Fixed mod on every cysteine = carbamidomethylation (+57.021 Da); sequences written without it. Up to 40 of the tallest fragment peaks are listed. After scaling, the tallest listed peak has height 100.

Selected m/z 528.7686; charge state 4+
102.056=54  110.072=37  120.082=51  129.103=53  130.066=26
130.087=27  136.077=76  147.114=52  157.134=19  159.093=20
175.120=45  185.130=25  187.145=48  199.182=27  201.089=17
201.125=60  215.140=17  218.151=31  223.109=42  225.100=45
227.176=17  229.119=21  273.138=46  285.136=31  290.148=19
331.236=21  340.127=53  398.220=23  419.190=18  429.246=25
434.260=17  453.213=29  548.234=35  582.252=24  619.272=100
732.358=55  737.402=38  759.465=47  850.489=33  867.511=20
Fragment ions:
y1: 147.114
y2: 218.151
y8: 867.511
y8^2: 434.260
b2: 225.100
b3: 340.127
b4: 453.213
b5: 582.252
y1-H2O: 129.103
y1-NH3: 130.087
y2-NH3: 201.125
y8-NH3: 850.489
imm(E): 102.056
imm(H): 110.072
imm(Y): 136.077
Best hit: SHDIEEGSNYLSHLLQAAK (good)
Molecular formula: C91H142N26O32; Theoretical neutral mass: 2111.0283 Da; Backbone bonds with an ion: 7 of 18; Protein match: Myosin 2 (MYO2, Q5AKW2); Neutral mass: 2111.045 Da
Further peaks fit a co-eluting peptide: FHLEPLLIAEEDR/3 at m/z 527.95, with y1 175.120, b2 285.136, y2 290.148, b3 398.220, y3 419.190, y4 548.234, y5 619.272, y6 732.358, b6 737.402

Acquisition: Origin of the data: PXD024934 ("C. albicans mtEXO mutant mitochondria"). organism=Candida albicans. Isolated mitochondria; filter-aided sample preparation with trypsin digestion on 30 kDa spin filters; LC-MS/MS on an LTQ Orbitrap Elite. Experimental condition: material: isolated mitochondria; extract: FASP trypsin digest. Cleavage enzyme: trypsin. Run on LTQ Orbitrap Elite, fragmented with HCD.